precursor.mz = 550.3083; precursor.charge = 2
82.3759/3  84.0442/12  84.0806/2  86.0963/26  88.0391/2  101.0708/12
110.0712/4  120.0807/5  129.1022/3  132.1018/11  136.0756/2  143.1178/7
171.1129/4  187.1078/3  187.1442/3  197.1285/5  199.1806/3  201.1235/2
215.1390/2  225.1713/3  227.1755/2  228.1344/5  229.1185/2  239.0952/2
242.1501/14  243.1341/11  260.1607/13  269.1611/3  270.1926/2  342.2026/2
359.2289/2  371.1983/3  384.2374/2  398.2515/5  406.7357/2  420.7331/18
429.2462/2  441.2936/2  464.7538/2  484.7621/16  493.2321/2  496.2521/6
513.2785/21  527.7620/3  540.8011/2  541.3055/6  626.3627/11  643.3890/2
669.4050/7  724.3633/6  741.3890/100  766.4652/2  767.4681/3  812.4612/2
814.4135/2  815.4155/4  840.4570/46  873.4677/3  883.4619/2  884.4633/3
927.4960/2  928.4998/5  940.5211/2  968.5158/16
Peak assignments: imm(Q-17) = 84.0442 | imm(L/I) = 86.0963 | imm(D) = 88.0391 | imm(Q) = 101.0708 | y1 = 132.1018 | internal-DL-28 = 201.1235 | internal-VQ = 228.1344 | internal-DL = 229.1185 | y2-18 = 242.1501 | y2-17 = 243.1341 | y2 = 260.1607 | b2 = 270.1926 | y3-17 = 342.2026 | y3 = 359.2289 | b6^2 = 371.1983 | b3 = 398.2515 | b7^2 = 420.7331 | b8^2 = 484.7621 | b4-17 = 496.2521 | b4 = 513.2785 | parent-18^2 = 541.3055 | b5 = 626.3627 | b6-17 = 724.3633 | b6 = 741.3890 | a7 = 812.4612 | b7 = 840.4570 | a8 = 940.5211 | b8 = 968.5158
Possible sequences:
* RIQDLDVQL [high, 99%]
Modifications: none | Formula: C47H82N14O16 | Precursor error: -1.2 ppm | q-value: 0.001 | Protein match: Protein FAM184B (FAM184B, Q9ULE4) | Stretches of unproven order: R1-I2

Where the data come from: Taxonomy: Homo sapiens. The sample: run type: fraction series; strain: SK-N-MC expressing HLA-A*02:01; material: cells; health: Ewing sarcoma; treatment: interferon gamma; dose: 100 IU/mL; time: 24 h; extract: HLA class I peptides (bb7.2 immunoprecipitation); fraction: 2. Protease treatment was omitted before the peptides were measured. The fragmentation method was HCD, and the measurements were made on Orbitrap Fusion.